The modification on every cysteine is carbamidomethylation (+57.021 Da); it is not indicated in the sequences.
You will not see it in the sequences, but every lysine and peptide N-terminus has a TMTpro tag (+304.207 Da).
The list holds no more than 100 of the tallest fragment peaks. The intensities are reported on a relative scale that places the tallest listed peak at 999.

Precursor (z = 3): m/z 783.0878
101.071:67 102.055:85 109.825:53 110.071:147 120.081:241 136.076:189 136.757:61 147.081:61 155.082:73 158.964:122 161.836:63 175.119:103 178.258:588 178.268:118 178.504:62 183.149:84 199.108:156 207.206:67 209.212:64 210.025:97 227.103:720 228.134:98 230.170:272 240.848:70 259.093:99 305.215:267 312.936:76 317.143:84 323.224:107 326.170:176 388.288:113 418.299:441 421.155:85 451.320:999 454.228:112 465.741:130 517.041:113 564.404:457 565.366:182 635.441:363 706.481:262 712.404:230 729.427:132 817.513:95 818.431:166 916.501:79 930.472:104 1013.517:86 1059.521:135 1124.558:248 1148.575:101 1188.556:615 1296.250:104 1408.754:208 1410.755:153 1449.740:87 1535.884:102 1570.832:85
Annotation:
ion	m/z
y1	451.320
y2	564.404
y3	635.441
y4	706.481
y11^2	818.431
b1	418.299
b2	565.366
b3	712.404
b4	930.472
b5	1059.521
b6	1188.556
y5-17	817.513
b6-64	1124.558
internal EP-28	199.108
internal EP	227.103
internal VQ	228.134
internal EE	259.093
internal PEV	326.170
internal PEVQ	454.228
imm Q	101.071
imm E	102.055
imm F	120.081
cleaved tag	305.215
What it could be:
1) LFM[Oxidation]W[Dioxidation]EEPEVQAALK [90%]
Mods: oxidation on M3 and dioxidation on W4; Chemical formula: C95[13C]14H169N19[15N]4O31S; Precursor mass error: -0.5 ppm; Backbone bonds with an ion: 10 of 13; Protein: C->U-editing enzyme APOBEC-2 (Apobec2, Q9WV35); Location: 154-167; Neutral mass: 2346.242 Da

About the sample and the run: Source organism: Mus musculus. Digestion of the proteins employed trypsin. Instrument = Orbitrap Fusion Lumos; fragmentation = HCD.